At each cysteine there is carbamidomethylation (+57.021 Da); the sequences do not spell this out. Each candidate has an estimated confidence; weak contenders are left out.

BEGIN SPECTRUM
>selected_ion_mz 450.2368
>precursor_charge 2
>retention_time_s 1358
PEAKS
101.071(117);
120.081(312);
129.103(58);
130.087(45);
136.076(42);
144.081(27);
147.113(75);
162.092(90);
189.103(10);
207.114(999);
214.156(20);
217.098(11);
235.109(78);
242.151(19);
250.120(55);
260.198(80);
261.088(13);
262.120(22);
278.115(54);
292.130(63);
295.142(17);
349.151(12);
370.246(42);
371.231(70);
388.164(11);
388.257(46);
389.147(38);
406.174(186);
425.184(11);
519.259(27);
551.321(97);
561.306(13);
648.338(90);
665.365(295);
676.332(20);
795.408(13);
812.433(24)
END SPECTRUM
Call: SFNYQIK
Match confidence: high
Modified residues: none; Formula: C42H62N10O12; Error: +4.6 ppm; Intensity explained: 93%; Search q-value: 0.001; Specificity: one end was not made by the enzyme; Order not shown by the fragments: none
Peak identities: a2 207.114 | immonium F 120.081 | y5 665.365 | int(NYQ) 406.174 | immonium Q 101.071 | y4 551.321 | y5-NH3 648.338 | y2 260.198 | b2 235.109 | y1 147.113 | y3-NH3 371.231 | int(YQ) 292.130 | y1-H2O 129.103 | int(NY-CO) 250.120 | int(NY) 278.115 | y3 388.257 | y1-NH3 130.087 | immonium Y 136.076 | y3-H2O 370.246 | int(NYQI) 519.259 | y6 812.433 | int(FN) 262.120 | int(QI-CO) 214.156 | int(QI) 242.151 | y6-NH3 795.408 | b3 349.151 | b2-H2O 217.098 | int(FNY) 425.184

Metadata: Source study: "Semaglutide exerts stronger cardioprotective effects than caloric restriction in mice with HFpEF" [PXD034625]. The origin of the sample is Mus musculus. The sample: material: blood plasma. The enzyme used for digestion was trypsin. The peptide ions were fragmented by HCD.